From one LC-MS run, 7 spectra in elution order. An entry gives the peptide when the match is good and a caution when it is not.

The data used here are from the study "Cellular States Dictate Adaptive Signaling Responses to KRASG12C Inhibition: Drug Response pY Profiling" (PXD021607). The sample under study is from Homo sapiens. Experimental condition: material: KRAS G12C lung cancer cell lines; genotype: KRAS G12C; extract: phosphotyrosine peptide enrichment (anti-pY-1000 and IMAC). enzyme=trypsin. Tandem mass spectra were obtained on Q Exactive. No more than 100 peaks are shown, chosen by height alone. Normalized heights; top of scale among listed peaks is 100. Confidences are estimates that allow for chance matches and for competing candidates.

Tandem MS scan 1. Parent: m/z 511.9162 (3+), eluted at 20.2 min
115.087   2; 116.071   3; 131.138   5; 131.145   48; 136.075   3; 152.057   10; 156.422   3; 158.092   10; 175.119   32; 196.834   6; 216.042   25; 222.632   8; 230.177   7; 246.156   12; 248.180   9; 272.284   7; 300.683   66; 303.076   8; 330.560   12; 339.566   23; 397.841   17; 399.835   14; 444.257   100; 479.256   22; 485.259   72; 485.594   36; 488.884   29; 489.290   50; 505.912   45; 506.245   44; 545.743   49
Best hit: (tmt)-TTGY(ph)SDRPTAR
P(correct): 80%
Other contenders: (tmt)-TTGYS(ph)DRPTAR [10%]
Positional isomers that this scan does not fully resolve.
Neutral mass: 1532.727 Da
Peak annotations under the best match: 175.12 is y1+ +R; 246.16 is y2+ +A; 444.26 is y4+ +PT; 222.63 is y4++; 300.68 is y5++ +R; 489.29 is b3+ +(tmt)-TTG; 545.74 is b7++; 158.09 is y1-NH3+; 479.26 is prec-H3PO4+++; 505.91 is prec-H2O+++; 136.08 is imm Y; 216.04 is imm Y(ph); 131.14 is reporter ion; 131.15 is reporter ion; 506.25 is prec-H2O+++ M+1

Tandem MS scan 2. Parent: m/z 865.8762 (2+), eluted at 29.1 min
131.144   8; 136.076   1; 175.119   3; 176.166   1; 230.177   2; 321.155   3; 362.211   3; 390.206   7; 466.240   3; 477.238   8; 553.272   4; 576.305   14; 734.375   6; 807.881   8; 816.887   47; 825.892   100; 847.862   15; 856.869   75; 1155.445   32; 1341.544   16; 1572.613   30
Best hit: (tmt)-C(cam)SVGTY(ph)NSSGAYR
P(correct): 98%
Molecular formula: C66[13C]4H109N19[15N]O27PS
Calculated mass: 1729.7334 Da
Error: +2.6 ppm
Neutral mass: 1729.738 Da
Peak annotations: 175.12 is y1+ +R; 466.24 is y4+ +GAY; 553.27 is y5+ +S; 1155.45 is y10+; 1341.54 is y12+ +SV; 477.24 is b2+ +(tmt)-C(cam)S; 576.31 is b3+ +V; 734.38 is b5+ +GT; 321.16 is y2-NH3+; 816.89 is prec-H3PO4++; 856.87 is prec-H2O++; 136.08 is imm Y; 131.14 is reporter ion

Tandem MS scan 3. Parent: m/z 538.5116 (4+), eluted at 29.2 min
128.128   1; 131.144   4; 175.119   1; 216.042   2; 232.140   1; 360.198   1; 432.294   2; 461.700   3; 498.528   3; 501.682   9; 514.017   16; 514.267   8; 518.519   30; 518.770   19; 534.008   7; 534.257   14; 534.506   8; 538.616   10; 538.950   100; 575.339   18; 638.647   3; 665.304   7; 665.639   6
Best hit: (tmt)-K(tmt)IYNGDY(ph)Y(ph)RQGR
P(correct): 80%
Other contenders: (tmt)-K(tmt)IY(ph)NGDY(ph)YRQGR [5%]; other [15%]
Positional isomers that this scan does not fully resolve.
Neutral mass: 2150.017 Da
Peak annotations under the best match: 175.12 is y1+ +R; 232.14 is y2+ +G; 360.20 is y3+ +Q; 501.68 is y6++ +Y(ph)Y(ph)R; 432.29 is b3++ +(tmt)-K(tmt)IY; 575.34 is b6++ +NGD; 514.02 is prec-H3PO4++++; 534.01 is prec-H2O++++; 534.26 is prec-NH3++++; 216.04 is imm Y(ph); 128.13 is reporter ion; 131.14 is reporter ion; 514.27 is prec-H3PO4++++ M+1; 534.51 is prec-NH3++++ M+1

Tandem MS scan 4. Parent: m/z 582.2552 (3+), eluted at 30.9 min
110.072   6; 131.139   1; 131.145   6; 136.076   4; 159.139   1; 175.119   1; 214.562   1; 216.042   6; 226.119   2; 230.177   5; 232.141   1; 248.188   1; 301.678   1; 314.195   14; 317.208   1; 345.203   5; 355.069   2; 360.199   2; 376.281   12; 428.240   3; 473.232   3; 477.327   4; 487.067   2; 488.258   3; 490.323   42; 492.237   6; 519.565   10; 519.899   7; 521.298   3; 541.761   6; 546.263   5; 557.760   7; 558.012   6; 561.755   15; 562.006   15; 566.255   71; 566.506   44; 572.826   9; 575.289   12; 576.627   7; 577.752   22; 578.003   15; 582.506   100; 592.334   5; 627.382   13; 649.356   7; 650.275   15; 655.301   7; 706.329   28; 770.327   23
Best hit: (tmt)-QYAGY(ph)DYSQQGR
P(correct): 55%
Other contenders: (tmt)-QYAGYDY(ph)SQQGR [35%]
Positional isomers that this scan does not fully resolve.
Neutral mass: 1743.744 Da
Peak annotations under the best match: 175.12 is y1+ +R; 232.14 is y2+ +G; 360.20 is y3+ +Q; 488.26 is y4+ +Q; 575.29 is y5+ +S; 521.30 is b2+ +(tmt)-QY; 592.33 is b3+ +A; 649.36 is b4+ +G; 136.08 is imm Y; 216.04 is imm Y(ph); 131.14 is reporter ion; 131.15 is reporter ion

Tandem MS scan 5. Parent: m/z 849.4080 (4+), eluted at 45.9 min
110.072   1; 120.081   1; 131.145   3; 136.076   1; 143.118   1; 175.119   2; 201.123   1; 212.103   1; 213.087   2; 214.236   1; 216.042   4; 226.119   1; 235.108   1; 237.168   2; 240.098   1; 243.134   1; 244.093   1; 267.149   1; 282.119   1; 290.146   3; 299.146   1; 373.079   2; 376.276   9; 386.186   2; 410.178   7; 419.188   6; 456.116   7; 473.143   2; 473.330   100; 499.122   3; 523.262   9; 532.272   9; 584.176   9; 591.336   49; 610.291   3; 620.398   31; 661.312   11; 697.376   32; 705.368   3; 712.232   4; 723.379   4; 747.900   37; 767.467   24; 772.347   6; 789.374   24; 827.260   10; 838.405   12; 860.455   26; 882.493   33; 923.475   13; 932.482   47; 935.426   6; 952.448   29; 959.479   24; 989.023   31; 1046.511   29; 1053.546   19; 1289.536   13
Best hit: (tmt)-SQSEYK(tmt)PDTPQSGLEY(ph)SGIQELEDR
P(correct): 99%
Molecular formula: C137[13C]8H227N34[15N]2O55P
Calculated mass: 3393.6019 Da
Error: +0.3 ppm
Neutral mass: 3393.603 Da
Peak annotations: 175.12 is y1+ +R; 290.15 is y2+ +D; 419.19 is y3+ +E; 532.27 is y4+ +L; 661.31 is y5+ +E; 789.37 is y6+ +Q; 959.48 is y8+ +GI; 1046.51 is y9+ +S; 1289.54 is y10+ +Y(ph); 591.34 is b6++; 697.38 is b8++ +PD; 747.90 is b9++ +T; 860.46 is b11++ +PQ; 932.48 is b13++ +SG; 989.02 is b14++ +L; 1053.55 is b15++ +E; 772.35 is y6-NH3+; 386.19 is y6-H2O++; 923.48 is b13-H2O++; 213.09 is int(PD); 226.12 is int(PQ); 243.13 is int(LE); 373.08 is int(EY(ph)); 136.08 is imm Y; 216.04 is imm Y(ph); 131.15 is reporter ion

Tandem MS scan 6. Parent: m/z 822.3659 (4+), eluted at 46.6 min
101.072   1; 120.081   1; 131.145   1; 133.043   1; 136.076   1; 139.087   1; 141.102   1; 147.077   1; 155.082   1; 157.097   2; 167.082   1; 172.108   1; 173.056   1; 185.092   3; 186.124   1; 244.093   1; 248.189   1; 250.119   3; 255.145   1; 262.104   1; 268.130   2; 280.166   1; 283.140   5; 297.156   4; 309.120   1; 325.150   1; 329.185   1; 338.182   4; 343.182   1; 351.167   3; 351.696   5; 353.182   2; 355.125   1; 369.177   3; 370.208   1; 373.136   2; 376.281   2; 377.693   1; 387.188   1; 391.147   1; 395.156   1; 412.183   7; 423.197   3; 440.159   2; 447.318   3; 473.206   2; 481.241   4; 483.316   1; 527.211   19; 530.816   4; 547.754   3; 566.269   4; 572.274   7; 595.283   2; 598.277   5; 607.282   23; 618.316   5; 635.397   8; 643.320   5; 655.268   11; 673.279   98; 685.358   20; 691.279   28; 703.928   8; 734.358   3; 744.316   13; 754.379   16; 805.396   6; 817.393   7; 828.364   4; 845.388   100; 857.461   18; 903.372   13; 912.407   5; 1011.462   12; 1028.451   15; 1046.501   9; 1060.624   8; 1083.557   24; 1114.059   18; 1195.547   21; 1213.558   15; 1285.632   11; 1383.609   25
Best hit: (tmt)-Y(ph)VLC(cam)PS(ph)TTPSPAQPADRGSPAAPGQEDGA
P(correct): 35%
Other contenders: (tmt)-Y(ph)VLC(cam)PSTT(ph)PSPAQPADRGSPAAPGQEDGA [20%]; (tmt)-Y(ph)VLC(cam)PSTTPS(ph)PAQPADRGSPAAPGQEDGA [10%]; (tmt)-Y(ph)VLC(cam)PST(ph)TPSPAQPADRGSPAAPGQEDGA [10%]; other [25%]
Positional isomers that this scan does not fully resolve.
Neutral mass: 3285.434 Da
Peak annotations under the best match: 147.08 is y2+ +GA; 262.10 is y3+ +D; 391.15 is y4+ +E; 673.28 is y7+ +PGQ; 744.32 is y8+ +A; 912.41 is y10+ +PA; 473.21 is b1+ +(tmt)-Y(ph); 572.27 is b2+ +V; 685.36 is b3+ +L; 845.39 is b4+ +C(cam); 244.09 is y3-H2O+; 373.14 is y4-H2O+; 655.27 is y7-H2O+; 1195.55 is y13-NH3+; 598.28 is y13-NH3++; 1011.46 is b6-H3PO4+; 1213.56 is b8-H3PO4+; 817.39 is a4+; 155.08 is int(PG); 157.10 is int(PS-CO); 167.08 is int(PS-H2O); 173.06 is int(DG); 185.09 is int(PS); 283.14 is int(PGQ); 297.16 is int(PAQ); 353.18 is int(PSPA); 387.19 is int(TTPS); 412.18 is int(QPAD); 481.24 is int(PSPAQ); 527.21 is int(PGQED); 101.07 is imm Q; 133.04 is imm C(cam); 136.08 is imm Y; 131.15 is reporter ion

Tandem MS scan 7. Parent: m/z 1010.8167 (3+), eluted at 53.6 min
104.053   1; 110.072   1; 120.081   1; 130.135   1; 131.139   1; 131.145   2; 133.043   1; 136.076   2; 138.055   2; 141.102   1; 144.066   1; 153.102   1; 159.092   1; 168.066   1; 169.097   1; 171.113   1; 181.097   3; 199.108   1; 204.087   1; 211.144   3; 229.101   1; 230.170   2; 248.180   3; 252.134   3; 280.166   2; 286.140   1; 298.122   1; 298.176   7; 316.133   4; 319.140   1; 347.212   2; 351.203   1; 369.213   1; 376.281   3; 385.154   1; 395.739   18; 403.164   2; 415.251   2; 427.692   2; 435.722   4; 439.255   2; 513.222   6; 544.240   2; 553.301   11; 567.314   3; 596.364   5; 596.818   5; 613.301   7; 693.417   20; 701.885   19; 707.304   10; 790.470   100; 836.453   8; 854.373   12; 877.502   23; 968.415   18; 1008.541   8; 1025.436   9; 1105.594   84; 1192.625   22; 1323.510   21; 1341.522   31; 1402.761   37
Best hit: (tmt)-Y(ph)AYFNGC(cam)SSPTAPLSPMSPPGYK(tmt)
P(correct): 98%
Molecular formula: C129[13C]8H203N28[15N]2O41PS2
Calculated mass: 3029.4110 Da
Error: +5.7 ppm
Neutral mass: 3029.428 Da
Peak annotations: 376.28 is y1+ +K(tmt); 596.36 is y3+ +GY; 693.42 is y4+ +P; 347.21 is y4++; 790.47 is y5+ +P; 395.74 is y5++; 877.50 is y6+ +S; 439.26 is y6++; 1008.54 is y7+ +M; 1105.59 is y8+ +P; 553.30 is y8++; 1192.63 is y9+ +S; 596.82 is y9++; 1402.76 is y11+ +PL; 701.89 is y11++; 836.45 is y14++ +PTA; 544.24 is b2+ +(tmt)-Y(ph)A; 707.30 is b3+ +Y; 854.37 is b4+ +F; 968.42 is b5+ +N; 1025.44 is b6+ +G; 1341.52 is b9-H2O+; 141.10 is int(AP-CO); 169.10 is int(AP); 171.11 is int(PT-CO); 181.10 is int(PT-H2O); 199.11 is int(PT); 211.14 is int(PL); 229.10 is int(PM); 252.13 is int(PPG); 280.17 is int(PLS-H2O); 286.14 is int(SPT); 298.12 is int(SPM-H2O); 298.18 is int(PLS); 316.13 is int(SPM); 319.14 is int(FNG); 369.21 is int(APLS); 403.16 is int(SPMS); 567.31 is int(PTAPLS); 613.30 is int(PLSPMS); 104.05 is imm M; 120.08 is imm F; 133.04 is imm C(cam); 136.08 is imm Y; 230.17 is whole tag; 130.14 is reporter ion; 131.14 is reporter ion; 131.15 is reporter ion